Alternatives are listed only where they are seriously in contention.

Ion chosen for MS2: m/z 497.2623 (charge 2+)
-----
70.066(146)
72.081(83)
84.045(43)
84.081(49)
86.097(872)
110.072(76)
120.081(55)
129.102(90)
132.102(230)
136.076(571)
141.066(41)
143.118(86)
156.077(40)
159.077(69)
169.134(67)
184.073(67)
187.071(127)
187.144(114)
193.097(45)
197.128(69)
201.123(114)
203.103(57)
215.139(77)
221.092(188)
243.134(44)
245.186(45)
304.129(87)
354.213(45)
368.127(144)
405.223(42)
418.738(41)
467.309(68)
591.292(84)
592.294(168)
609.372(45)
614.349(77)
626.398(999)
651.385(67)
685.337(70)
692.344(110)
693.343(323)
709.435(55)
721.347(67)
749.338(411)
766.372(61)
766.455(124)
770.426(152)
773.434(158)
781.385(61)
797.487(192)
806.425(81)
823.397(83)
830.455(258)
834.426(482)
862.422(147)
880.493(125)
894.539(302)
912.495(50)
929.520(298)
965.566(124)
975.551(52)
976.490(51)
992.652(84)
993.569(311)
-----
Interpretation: YGM[+15.9949]PRQIL 99%
Mods: oxidation on M3; Theoretical neutral mass: 992.5113 Da; Error: -1.3 ppm; Share of listed intensity explained: 54%; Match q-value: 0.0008; Protein match: Transgelin-2 (TAGLN2, P37802); Residues: 192-199; Taxon: Homo sapiens; Order taken from the database: P4-Q6
Peak labels: 70.066: P immonium, 84.045: Q-NH3 immonium, 86.097: L/I immonium, 132.102: y(1), 136.076: Y immonium, 193.097: a(2), 221.092: b(2), 245.186: y(2), 304.129: b(3)-CH4SO, 368.127: b(3), 609.372: y(5)-NH3, 626.398: y(5), 685.337: b(6)-CH4SO, 709.435: y(6)-CH4SO, 721.347: a(6), 749.338: b(6), 766.455: y(7)-CH4SO, 773.434: y(6), 830.455: y(7), 834.426: a(7), 862.422: b(7)

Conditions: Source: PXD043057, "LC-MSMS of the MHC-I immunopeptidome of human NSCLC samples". The material is from Homo sapiens. Experimental condition: material: lung tumor tissue; clinical group: non-small cell lung carcinoma; extract: MHC class I immunoprecipitation (W6/32), eluted peptides. No enzymatic digestion preceded the measurement of these peptides. The instrument was orbitrap.